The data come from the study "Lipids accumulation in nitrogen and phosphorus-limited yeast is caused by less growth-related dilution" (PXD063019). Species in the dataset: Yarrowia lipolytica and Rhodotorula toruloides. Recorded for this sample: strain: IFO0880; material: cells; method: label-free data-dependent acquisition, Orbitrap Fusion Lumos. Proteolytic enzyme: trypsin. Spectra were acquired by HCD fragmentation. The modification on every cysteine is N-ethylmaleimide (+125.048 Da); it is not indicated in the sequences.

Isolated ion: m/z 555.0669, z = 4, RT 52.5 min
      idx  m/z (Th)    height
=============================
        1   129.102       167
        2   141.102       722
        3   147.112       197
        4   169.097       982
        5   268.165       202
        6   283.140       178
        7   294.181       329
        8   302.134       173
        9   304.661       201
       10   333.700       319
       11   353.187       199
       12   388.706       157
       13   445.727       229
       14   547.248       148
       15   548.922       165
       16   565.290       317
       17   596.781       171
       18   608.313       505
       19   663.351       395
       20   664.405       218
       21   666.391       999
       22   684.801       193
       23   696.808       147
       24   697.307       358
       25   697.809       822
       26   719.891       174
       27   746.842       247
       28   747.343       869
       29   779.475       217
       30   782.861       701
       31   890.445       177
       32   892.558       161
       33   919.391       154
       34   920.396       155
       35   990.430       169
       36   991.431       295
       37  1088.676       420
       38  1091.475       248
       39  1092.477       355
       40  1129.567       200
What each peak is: 147.11: y1+, 666.39: y6+, 333.70: y6++, 779.48: y7+, 892.56: y8+, 1088.68: y10+, 664.41: y13++, 608.31: b5+, 304.66: b5++, 353.19: b6++, 388.71: b7++, 890.45: b8+, 445.73: b8++, 1129.57: b11+, 565.29: b11++, 663.35: b13++, 719.89: b14++, 129.10: y1-H2O+, 268.17: internal APV, 283.14: internal PAN
Candidates, best first:
1. PRPEQPANPAAPVILPVSHVK (very likely, 90%)
Modified residues: none; Elemental formula: C101H165N29O27; Precursor error: -2.0 ppm; Cleavages seen: 9 of 20; Protein: ubiquitinyl hydrolase 1 (FGENESH: predicted gene_1.391, A0A0K3C7S1); Position in protein: 758-778; Organism: Rhodotorula toruloides; Precursor neutral mass: 2216.238 Da